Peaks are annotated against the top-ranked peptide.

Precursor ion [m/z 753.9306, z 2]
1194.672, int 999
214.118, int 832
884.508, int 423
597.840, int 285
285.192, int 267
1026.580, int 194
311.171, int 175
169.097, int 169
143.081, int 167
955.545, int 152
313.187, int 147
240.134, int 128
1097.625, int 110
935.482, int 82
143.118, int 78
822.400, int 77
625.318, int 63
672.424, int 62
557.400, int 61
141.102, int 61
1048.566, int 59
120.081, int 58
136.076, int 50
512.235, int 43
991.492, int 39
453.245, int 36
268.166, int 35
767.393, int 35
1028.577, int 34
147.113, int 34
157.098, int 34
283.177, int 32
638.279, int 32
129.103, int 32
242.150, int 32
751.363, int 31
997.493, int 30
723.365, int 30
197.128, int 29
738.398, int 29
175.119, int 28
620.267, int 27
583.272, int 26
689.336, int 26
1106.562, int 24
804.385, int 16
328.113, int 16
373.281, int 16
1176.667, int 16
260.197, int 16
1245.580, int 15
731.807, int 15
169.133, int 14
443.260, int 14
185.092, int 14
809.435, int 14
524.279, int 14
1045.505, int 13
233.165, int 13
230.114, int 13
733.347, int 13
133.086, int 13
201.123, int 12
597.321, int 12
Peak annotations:
147.113 → y1
260.197 → y2
373.281 → y3
557.400 → y5
672.424 → y6
884.508 → y8
955.545 → y9
1026.580 → y10
1097.625 → y11
1194.672 → y12
597.840 → y12^2
143.081 → b2
214.118 → b3
313.187 → b4
129.103 → y1-H2O
1176.667 → y12-H2O
285.192 → a4
141.102 → internal-PA-CO
169.097 → internal-PA
169.133 → internal-VP-CO
197.128 → internal-VP
240.134 → internal-PAA
242.150 → internal-AAV
268.166 → internal-AVP
311.171 → internal-PAAA
328.113 → internal-PDD
512.235 → internal-PDDLA
625.318 → internal-PDDLAL
Proposed peptide: AAAVPAAAPDDLALLK (high, 99%)
Modifications: none
Formula: C68H115N17O21
Precursor mass error: +0.9 ppm
Source protein: Protein LYRIC (MTDH, Q86UE4)
Residues: 92-107
Species: Homo sapiens
Precursor neutral mass: 1505.847 Da
Residues whose order the peaks leave open: P9-D10, L12-A13

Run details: The sample was prepared from Homo sapiens. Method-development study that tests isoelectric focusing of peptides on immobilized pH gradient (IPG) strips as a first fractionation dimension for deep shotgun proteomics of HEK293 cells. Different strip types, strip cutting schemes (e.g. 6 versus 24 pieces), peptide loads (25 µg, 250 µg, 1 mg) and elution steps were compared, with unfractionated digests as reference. The sample: run type: fraction series; strain: HEK293; material: cells; fraction: 07. Fragmented using HCD.